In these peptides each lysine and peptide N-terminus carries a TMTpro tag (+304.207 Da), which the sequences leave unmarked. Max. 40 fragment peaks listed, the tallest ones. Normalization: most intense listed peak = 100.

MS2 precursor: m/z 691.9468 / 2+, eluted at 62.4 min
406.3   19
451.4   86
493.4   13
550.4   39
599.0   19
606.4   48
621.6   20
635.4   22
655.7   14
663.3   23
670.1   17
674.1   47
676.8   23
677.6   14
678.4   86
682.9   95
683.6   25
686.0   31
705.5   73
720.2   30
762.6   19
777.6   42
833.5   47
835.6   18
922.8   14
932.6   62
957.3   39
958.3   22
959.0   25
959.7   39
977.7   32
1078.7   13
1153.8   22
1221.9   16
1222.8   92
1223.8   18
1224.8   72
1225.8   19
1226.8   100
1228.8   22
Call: TISNIVK
Confidence: 75%
Alternative assignments: TSIRAVK (confidence 15%)
Fragment assignments (first sequence):
406.3   19 [b1]
451.4   86 [y1]
493.4   13 [?]
550.4   39 [y2]
599.0   19 [?]
606.4   48 [b3]
621.6   20 [?]
635.4   22 [?]
655.7   14 [?]
663.3   23 [?]
670.1   17 [?]
674.1   47 [?]
676.8   23 [?]
677.6   14 [?]
678.4   86 [?]
682.9   95 [parent-H2O++]
683.6   25 [?]
686.0   31 [?]
705.5   73 [?]
720.2   30 [?]
762.6   19 [?]
777.6   42 [y4]
833.5   47 [b5]
835.6   18 [?]
922.8   14 [?]
932.6   62 [b6]
957.3   39 [?]
958.3   22 [?]
959.0   25 [?]
959.7   39 [?]
977.7   32 [y6]
1078.7   13 [?]
1153.8   22 [?]
1221.9   16 [?]
1222.8   92 [?]
1223.8   18 [?]
1224.8   72 [?]
1225.8   19 [?]
1226.8   100 [?]
1228.8   22 [?]

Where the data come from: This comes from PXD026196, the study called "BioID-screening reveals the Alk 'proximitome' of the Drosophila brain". Sampled organism(s): Drosophila melanogaster. Recorded for this sample: material: larval brain; extract: streptavidin pull-down of biotinylated proteins. The proteins had been digested by trypsin. MS/MS on Orbitrap Fusion Lumos, fragmentation by CID. The fragment scans are low resolution (about ±0.5 m/z).